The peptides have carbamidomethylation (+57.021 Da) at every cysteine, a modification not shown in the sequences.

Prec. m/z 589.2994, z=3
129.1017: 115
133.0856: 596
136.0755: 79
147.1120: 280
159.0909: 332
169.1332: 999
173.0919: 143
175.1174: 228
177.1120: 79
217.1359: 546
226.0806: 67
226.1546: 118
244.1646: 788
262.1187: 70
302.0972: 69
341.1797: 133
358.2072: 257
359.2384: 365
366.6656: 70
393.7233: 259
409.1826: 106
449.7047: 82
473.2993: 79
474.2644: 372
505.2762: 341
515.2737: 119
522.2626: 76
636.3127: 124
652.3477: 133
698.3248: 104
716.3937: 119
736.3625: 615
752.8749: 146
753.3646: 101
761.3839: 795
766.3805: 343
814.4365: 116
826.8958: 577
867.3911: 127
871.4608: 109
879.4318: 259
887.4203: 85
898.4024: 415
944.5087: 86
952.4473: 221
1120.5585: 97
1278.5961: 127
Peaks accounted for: 147.1120 y1; 244.1646 y2; 358.2072 y3; 505.2762 y4; 652.3477 y5; 766.3805 y6; 952.4473 y8; 761.3839 y12²⁺; 826.8958 y13²⁺; 515.2737 b4; 814.4365 b6; 871.4608 b7; 129.1017 y1-H2O; 226.1546 y2-H2O; 341.1797 y3-NH3; 217.1359 a2; 262.1187 int. NF; 159.0909 imm(W)
Suggested sequence: LMNRLWGENFFNPK
Estimated probability: 0.99
Explained intensity: 47%
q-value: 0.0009
Measured neutral mass: 1764.876 Da
Probably mixed in: AEAHINFDMFDDAIR, 3+, precursor 588.94. Ions: 175.1174 y1; 359.2384 y3; 409.1826 b4; 474.2644 y4; 522.2626 b5; 736.3625 y6; 898.4024 b8

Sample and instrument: Enzyme: trypsin. Mass spectrometer used: Q Exactive Plus.